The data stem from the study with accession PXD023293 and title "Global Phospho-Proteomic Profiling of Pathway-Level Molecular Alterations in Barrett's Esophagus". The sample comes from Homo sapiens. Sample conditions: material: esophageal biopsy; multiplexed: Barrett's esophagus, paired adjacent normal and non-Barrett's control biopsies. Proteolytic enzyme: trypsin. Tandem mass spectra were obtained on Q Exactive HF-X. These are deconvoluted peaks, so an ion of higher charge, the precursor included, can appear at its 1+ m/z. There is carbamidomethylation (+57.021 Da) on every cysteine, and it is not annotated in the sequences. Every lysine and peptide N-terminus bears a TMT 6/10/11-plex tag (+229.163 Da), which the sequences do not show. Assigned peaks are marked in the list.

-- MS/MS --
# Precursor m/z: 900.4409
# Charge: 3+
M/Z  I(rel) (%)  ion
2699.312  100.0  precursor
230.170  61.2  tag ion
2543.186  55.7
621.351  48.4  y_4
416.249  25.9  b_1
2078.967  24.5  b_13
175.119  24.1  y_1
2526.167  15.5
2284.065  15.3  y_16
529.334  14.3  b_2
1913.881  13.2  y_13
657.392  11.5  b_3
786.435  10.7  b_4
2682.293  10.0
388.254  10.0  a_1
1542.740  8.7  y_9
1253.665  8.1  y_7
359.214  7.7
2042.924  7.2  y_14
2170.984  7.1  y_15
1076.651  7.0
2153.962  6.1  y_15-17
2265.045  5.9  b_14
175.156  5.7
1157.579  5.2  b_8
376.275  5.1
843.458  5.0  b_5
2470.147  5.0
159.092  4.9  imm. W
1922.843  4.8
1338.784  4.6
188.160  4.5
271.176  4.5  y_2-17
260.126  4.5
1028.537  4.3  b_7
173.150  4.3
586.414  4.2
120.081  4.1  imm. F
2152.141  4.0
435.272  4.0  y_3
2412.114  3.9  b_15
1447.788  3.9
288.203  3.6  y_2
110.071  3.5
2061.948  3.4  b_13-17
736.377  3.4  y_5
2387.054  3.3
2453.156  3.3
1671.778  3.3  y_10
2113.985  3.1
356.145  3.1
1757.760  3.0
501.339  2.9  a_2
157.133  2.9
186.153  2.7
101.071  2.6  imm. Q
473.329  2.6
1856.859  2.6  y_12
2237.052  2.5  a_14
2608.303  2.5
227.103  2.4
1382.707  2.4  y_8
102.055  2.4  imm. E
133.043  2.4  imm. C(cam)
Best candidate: WLQEGGQECECKDWFLR (confidence 99%)
PTMs: only the fixed ones; Elemental formula: C114[13C]8H181N29[15N]2O34S2; Precursor mass error: -1.1 ppm; Intensity explained: 72%; Cleavages seen: 14 of 16; From protein: C-X-C motif chemokine 17 (CXCL17, Q6UXB2); Position in protein: 42-58; Neutral mass: 2698.301 Da